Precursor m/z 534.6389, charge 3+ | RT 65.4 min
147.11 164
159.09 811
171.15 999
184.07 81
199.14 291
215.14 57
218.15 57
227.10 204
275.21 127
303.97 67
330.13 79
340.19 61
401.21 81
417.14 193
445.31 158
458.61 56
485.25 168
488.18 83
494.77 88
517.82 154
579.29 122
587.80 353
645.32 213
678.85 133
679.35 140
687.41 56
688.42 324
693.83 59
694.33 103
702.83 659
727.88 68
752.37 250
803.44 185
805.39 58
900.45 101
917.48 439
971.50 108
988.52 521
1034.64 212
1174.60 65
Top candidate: NNPEIPELPRPVVK
Conf.: possible, 60%
Identified fragments:
- y9, 1034.64
- y1, 147.11
- y9^2, 517.82
- y12^3, 458.61
- y12^2, 687.41
Looks chimeric with: VVDDWANDGWGLKK [z=3] - b2 199.14, y2 275.21, y4 445.31, y6 688.42, y7 803.44, y8 917.48, y9 988.52, y10 1174.60

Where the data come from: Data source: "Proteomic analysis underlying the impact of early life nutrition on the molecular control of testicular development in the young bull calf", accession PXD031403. The sample was prepared from Bos taurus. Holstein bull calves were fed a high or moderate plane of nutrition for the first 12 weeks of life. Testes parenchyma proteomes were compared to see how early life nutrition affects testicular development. The sample: material: testes parenchyma. Proteolysis: trypsin. Spectra were acquired by HCD fragmentation; the instrument was Q Exactive.